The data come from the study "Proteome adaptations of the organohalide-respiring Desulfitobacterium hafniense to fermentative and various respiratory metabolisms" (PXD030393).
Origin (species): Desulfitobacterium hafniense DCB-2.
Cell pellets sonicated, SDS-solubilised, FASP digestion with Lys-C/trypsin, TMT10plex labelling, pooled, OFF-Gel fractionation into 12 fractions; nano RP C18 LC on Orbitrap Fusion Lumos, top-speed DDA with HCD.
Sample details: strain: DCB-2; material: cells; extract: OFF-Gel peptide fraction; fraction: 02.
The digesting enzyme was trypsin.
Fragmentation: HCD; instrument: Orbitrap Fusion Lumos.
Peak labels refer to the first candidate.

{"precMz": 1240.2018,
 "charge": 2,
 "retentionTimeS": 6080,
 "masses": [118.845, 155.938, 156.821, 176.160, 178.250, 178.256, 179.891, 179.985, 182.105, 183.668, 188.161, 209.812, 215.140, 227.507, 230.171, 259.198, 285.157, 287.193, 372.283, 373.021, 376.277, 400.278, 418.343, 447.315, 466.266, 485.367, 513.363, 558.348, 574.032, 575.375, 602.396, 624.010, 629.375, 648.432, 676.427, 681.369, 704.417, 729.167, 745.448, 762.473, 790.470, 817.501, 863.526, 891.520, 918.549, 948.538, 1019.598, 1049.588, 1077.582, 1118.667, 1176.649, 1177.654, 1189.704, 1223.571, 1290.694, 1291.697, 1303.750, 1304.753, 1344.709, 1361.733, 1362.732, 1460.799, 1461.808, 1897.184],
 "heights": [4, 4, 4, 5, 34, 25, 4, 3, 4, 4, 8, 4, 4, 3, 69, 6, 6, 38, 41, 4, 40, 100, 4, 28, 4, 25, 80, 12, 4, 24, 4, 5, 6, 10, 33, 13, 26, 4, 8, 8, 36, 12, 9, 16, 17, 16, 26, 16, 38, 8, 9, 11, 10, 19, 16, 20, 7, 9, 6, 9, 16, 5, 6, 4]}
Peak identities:
376.277 y1 +K(+229.16)
447.315 y2 +A
575.375 y3 +Q
704.417 y4 +E
817.501 y5 +I
918.549 y6 +T
1019.598 y7 +T
1118.667 y8 +V
1189.704 y9 +A
1303.750 y10 +N
287.193 b1 +(+229.16)-G
400.278 b2 +L
513.363 b3 +I
676.427 b4 +Y
790.470 b5 +N
891.520 b6 +T
948.538 b7 +G
1077.582 b8 +E
1176.649 b9 +V
1290.694 b10 +N
1361.733 b11 +A
1460.799 b12 +V
558.348 y3-NH3
1344.709 b11-NH3
259.198 a1
372.283 a2
485.367 a3
648.432 a4
762.473 a5
863.526 a6
1049.588 a8
215.140 int. TI
285.157 int. VNA
230.171 cleaved tag
1177.654 b9 13C
1291.697 b10 13C
1304.753 y10 13C
1461.808 b12 13C
Rank 1: (+229.16)-GLIYNTGEVNAVTTIEQAK(+229.16) 99%
Modifications: a TMT 6/10/11-plex tag on the N-terminus and a TMT 6/10/11-plex tag on K19
Monoisotopic mass: 2478.3735 Da
Backbone bonds with an ion: 18 of 18
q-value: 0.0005
Protein: ABC transporter substrate-binding protein (Dhaf_1947, B8FR72)
Location: 169-187
Protein's organism: Desulfitobacterium hafniense
Measured neutral mass: 2478.389 Da
Termini: one end was not made by the enzyme
Stretches of unproven order: none